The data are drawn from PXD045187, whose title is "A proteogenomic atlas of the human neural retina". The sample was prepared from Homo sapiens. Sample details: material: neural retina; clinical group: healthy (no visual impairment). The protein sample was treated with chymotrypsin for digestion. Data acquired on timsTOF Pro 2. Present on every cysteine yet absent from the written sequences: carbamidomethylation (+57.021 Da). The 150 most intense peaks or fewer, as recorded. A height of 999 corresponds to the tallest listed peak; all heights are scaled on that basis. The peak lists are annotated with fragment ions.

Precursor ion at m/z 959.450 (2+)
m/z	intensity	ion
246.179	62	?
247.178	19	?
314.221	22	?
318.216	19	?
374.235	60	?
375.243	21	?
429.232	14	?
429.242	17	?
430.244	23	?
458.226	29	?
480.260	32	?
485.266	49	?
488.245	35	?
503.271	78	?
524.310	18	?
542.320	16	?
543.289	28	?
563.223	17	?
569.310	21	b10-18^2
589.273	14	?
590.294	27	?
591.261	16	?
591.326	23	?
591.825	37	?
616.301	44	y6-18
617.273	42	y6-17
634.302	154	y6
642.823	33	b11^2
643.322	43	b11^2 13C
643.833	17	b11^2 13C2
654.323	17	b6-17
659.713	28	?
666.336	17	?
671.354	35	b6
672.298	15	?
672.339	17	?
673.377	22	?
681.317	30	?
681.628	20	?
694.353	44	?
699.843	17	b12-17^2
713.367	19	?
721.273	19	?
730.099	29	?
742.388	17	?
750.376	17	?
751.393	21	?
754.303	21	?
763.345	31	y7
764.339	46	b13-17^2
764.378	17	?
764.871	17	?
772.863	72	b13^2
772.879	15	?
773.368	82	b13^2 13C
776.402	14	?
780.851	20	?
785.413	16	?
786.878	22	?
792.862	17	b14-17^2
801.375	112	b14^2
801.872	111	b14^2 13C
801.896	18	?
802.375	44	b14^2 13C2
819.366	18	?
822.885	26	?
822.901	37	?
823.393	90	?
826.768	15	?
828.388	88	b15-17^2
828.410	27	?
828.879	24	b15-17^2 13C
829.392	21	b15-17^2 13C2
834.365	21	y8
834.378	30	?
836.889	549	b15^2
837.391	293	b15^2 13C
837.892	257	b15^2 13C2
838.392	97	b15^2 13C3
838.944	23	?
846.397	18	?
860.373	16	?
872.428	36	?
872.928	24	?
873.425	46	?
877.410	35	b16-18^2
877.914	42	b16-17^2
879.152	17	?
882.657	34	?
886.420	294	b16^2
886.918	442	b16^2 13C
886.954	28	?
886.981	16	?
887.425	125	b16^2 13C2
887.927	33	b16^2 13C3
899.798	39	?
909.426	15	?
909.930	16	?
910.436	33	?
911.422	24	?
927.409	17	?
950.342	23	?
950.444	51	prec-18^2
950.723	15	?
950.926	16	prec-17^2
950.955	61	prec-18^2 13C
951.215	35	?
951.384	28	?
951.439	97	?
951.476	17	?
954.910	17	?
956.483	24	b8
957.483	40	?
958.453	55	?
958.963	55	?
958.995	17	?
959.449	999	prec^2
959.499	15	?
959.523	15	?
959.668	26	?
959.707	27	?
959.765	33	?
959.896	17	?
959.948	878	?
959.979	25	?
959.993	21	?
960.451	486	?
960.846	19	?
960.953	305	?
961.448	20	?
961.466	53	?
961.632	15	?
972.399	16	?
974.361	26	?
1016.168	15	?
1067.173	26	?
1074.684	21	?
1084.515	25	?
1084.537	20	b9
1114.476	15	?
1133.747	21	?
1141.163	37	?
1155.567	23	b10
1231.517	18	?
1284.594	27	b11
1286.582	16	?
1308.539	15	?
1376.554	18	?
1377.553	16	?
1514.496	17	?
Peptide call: TQAQLEERQAEMEGAVQ - 0.98
Formula: C77H128N24O31S; Theoretical neutral mass: 1916.8898 Da; Intensity explained: 50%; Taxon: Homo sapiens; Cleavage: one end was not made by the enzyme